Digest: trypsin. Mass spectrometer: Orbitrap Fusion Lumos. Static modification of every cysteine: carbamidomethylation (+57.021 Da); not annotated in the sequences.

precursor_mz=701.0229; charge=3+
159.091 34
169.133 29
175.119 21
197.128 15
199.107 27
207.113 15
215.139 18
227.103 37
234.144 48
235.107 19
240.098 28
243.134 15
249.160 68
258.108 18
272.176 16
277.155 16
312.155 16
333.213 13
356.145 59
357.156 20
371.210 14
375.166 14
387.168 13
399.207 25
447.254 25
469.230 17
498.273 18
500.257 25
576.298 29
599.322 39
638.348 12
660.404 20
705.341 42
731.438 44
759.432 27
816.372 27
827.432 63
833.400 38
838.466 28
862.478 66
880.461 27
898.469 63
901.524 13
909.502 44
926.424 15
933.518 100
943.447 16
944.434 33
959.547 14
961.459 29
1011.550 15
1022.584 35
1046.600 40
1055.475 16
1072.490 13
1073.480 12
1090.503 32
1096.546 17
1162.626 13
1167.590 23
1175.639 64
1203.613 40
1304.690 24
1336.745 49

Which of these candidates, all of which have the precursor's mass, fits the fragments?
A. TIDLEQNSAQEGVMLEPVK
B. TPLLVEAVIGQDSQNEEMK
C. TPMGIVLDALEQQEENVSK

(C)
How many b and y ions does each candidate match? 1 for A, 1 for B and 15 for C.

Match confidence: 99%
Assigned peaks: 199.107 b2; 234.144 y2; 333.213 y3; 387.168 b4; 399.207 internal-PMGI; 447.254 y4; 498.273 internal-PMGIV; 500.257 b5; 576.298 y5; 599.322 b6; 705.341 y6; 816.372 y7-NH3; 827.432 b8; 833.400 y7; 880.461 b9-H2O; 898.469 b9; 943.447 y8-H2O; 944.434 y8-NH3; 961.459 y8; 1011.550 b10; 1072.490 y9-H2O; 1073.480 y9-NH3; 1090.503 y9
Another precursor seems to contribute: LYSTWIGGSILASLDTFKK (3+, m/z 700.72): 277.155 b2; 638.348 y5; 838.466 y7; 909.502 y8; 1022.584 y9; 1336.745 y13